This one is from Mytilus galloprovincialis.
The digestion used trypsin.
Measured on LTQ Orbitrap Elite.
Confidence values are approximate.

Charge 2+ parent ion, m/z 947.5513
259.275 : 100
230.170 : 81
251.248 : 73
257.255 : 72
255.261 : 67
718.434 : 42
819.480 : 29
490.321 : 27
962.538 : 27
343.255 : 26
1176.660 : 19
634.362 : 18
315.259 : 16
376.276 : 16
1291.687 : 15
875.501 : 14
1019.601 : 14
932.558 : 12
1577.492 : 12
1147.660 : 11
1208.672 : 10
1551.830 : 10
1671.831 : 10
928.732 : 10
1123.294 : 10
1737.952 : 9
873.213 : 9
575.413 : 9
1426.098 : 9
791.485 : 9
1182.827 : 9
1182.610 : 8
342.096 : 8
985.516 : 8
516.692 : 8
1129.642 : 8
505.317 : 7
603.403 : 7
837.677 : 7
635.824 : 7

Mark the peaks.
tag ion = 230.170 | a1 = 315.259 | b1 = 343.255 | y1 = 376.276 | b2 = 490.321 | y2 = 505.317 | a3 = 575.413 | b3 = 603.403 | y3 = 634.362 | b4 = 718.434 | a5 = 791.485 | b5 = 819.480 | y5 = 875.501 | b6 = 932.558 | y6 = 962.538 | b7 = 1019.601 | b8-H2O = 1129.642 | b8 = 1147.660 | y8 = 1176.660 | y9 = 1291.687 | y11 = 1551.830

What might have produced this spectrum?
{"(+229.16)-LFLDTISQIEEK(+229.16)": 0.99}

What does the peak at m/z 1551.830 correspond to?
m/z 1551.830 is due to y11, that is, the last 11 residues (FLDTISQIEEK), charge 1+.